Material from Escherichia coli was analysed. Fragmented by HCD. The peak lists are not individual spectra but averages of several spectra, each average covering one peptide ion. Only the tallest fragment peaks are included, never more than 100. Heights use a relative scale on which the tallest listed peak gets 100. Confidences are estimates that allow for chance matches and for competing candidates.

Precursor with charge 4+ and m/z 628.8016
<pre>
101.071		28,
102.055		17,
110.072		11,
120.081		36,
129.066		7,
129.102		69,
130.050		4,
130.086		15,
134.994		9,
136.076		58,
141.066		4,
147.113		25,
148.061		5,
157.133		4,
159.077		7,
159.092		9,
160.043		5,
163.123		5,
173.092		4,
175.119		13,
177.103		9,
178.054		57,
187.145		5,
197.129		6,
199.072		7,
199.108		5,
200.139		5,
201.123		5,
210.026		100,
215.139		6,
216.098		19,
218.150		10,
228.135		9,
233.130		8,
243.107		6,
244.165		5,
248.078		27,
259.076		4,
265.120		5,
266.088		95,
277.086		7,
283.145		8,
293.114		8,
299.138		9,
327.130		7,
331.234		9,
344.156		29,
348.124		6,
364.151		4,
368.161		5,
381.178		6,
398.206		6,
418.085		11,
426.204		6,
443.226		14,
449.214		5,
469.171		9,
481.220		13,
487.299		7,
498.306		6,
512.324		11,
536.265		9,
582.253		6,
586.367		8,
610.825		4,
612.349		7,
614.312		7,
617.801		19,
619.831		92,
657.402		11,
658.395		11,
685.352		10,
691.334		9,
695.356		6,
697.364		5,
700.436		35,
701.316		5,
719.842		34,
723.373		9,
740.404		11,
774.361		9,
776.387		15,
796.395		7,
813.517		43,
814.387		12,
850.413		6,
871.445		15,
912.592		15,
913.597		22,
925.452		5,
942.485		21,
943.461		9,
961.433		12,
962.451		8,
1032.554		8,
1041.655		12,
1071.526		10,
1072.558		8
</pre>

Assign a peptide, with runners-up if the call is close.
IKGEGEAEM[+15.9949]LGFYEAMQNHTIK
Confidence: very high, 99%

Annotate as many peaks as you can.
101.071 imm(Q); 102.055 imm(E); 110.072 imm(H); 120.081 imm(F); 129.102 y1-18; 130.086 y1-17; 136.076 imm(Y); 147.113 y1; 348.124 internal-AEM[+15.9949]; 364.151 internal-YEA; 368.161 internal-GFY; 481.220 b9(2+); 498.306 y4; 536.265 y9(2+); 612.349 y5; 614.312 b6; 617.801 y10(2+); 685.352 b7; 691.334 y11(2+); 719.842 y12(2+); 723.373 y6-17; 740.404 y6; 776.387 y13(2+); 796.395 b8-18; 814.387 b8; 871.445 y7; 925.452 y8-17; 942.485 y8; 961.433 b9; 962.451 b9 isotope; 1071.526 y9

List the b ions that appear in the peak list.
b6, b7, b8 and b9.

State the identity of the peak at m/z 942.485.
The peak at m/z 942.485 is the ion y8, which here means the last 8 residues (AMQNHTIK), charge 1+.